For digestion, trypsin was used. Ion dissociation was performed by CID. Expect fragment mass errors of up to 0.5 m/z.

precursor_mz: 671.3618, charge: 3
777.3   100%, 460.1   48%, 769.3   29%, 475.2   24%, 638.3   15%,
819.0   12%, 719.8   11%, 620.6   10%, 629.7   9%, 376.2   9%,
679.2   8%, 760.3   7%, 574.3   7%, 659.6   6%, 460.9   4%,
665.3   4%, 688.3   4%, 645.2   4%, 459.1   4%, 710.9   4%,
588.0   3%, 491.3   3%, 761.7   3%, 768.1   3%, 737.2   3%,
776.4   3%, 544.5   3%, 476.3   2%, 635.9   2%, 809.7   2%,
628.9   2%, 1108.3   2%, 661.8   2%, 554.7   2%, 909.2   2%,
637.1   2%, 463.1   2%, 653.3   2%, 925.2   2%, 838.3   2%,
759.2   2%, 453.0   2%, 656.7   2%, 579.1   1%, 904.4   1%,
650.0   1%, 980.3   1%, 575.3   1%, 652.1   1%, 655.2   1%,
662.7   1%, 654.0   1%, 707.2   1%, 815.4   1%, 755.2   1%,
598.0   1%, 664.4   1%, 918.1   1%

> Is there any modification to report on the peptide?
Yes, report a TMT 6/10/11-plex tag on the N-terminus and a TMT 6/10/11-plex tag on K15.

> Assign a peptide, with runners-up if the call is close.
* (+229.16)-SASLTQQYPASGESK(+229.16), 95%

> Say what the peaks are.
y1 376.2
b3 475.2
b3 iso1 476.3
b8(2+) 554.7
y3-H2O 574.3
y3-H2O iso1 575.3
b10-H2O(2+) 629.7
b12(2+) 710.9
y12(2+) 769.3
b14(2+) 819.0

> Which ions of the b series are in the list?
b3, b8, b12 and b14.

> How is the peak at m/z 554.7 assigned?
Assignment for m/z 554.7: b8(2+), i.e. the first 8 residues (SASLTQQY), charge 2+.

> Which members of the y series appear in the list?
y1 and y12.

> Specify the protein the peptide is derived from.
Zinc finger transcription factor Trps1 (Trps1, Q925H1), residues 863 to 877.